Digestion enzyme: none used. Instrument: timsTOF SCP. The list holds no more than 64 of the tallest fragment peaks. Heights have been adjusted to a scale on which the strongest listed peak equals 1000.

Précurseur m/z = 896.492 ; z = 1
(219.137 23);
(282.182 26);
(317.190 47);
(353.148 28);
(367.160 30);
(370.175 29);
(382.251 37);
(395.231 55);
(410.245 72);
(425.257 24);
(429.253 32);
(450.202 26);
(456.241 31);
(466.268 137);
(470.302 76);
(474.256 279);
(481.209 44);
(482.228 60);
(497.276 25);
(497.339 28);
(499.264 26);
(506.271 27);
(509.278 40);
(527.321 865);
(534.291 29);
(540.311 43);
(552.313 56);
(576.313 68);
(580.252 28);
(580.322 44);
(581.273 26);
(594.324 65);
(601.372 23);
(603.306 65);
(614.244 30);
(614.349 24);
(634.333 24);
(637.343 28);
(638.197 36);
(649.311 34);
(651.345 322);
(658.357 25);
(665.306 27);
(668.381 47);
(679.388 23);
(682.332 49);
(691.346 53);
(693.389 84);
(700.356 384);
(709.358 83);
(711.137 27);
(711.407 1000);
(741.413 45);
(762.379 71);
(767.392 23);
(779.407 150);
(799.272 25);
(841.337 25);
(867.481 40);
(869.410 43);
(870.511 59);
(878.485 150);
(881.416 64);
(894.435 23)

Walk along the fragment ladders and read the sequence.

In neutral form, the 1+ precursor at m/z 896.492 has a mass of 895.485 Da.

y series, C-terminal end first, starting from the mass of water plus a proton (19.018):
y? 317.190: +298.172 = a gap of unknown composition
y? 527.321: +210.131 = a gap, perhaps L/I + P
y? 614.349: +87.028 = S
y? 711.407: +97.058 = P
From: last y ion; to: whole peptide (MH+); difference: 185.08 = a gap, perhaps A + N, or G + Q

Series: b; read from: N-terminus; start: a proton (1.007):
b? 370.175: +369.168 = a gap of unknown composition
b? 580.322: +210.147 = a gap, perhaps L/I + P
b? 637.343: +57.021 = G
b? 779.407: +142.064 = maybe A + A
MH+ minus water minus the last b ion: 99.07 = V

That gives {185.08}PS{210.147}G{142.064}V; these steps do not settle the rest.

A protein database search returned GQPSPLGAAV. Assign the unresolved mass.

185.08 = GQ (calculated 185.080)
210.147 = PL (calculated 210.137)
142.064 = AA (calculated 142.074)
Its calculated mass is 895.476 Da, and the precursor gives 895.485.

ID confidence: almost certain
Peak identities:
- y4, 317.19
- b4, 370.18
- internal-PSPL, 395.23
- internal-PLGAA, 410.25
- b5-17, 450.20
- y6, 527.32
- a6, 552.31
- b6, 580.32
- y7, 614.35
- b7, 637.34
- b8-17, 691.35
- y8-18, 693.39
- y8, 711.41
- b9-17, 762.38
- b9, 779.41
- p-18, 878.49